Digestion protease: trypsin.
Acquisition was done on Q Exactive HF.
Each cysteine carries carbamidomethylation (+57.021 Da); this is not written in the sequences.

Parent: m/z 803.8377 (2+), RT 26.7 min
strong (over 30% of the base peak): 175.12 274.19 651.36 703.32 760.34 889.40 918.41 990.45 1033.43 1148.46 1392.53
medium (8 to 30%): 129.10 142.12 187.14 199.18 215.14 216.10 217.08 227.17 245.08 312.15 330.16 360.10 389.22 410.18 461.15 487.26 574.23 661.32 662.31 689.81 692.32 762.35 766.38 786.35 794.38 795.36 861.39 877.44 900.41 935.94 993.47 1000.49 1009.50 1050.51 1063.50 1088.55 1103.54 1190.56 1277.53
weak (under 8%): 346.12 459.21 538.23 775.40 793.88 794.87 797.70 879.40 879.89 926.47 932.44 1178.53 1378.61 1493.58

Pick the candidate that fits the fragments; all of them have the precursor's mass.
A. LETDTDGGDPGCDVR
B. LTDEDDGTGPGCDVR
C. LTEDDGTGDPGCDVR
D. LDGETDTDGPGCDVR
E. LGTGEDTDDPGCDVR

Candidate B, LTDEDDGTGPGCDVR. Series b and y, matched ions: 7 for A, 15 for B, 11 for C, 6 for D and 5 for E.

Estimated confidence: almost certain, 99%
Ions assigned: 760.34 is y7, 703.32 is y6, 918.41 is y9, 274.19 is y2, 175.12 is y1, 1033.43 is y10, 1148.46 is y11, 1392.53 is y13, 187.14 is a2, 861.39 is y8, 215.14 is b2, 217.08 is TD internal, 245.08 is DE internal, 330.16 is b3, 461.15 is TDED internal, 389.22 is y3, 312.15 is b3-H2O, 574.23 is b5, 360.10 is DED internal, 216.10 is GTG internal, 459.21 is b4, 1493.58 is y14, 346.12 is TDE internal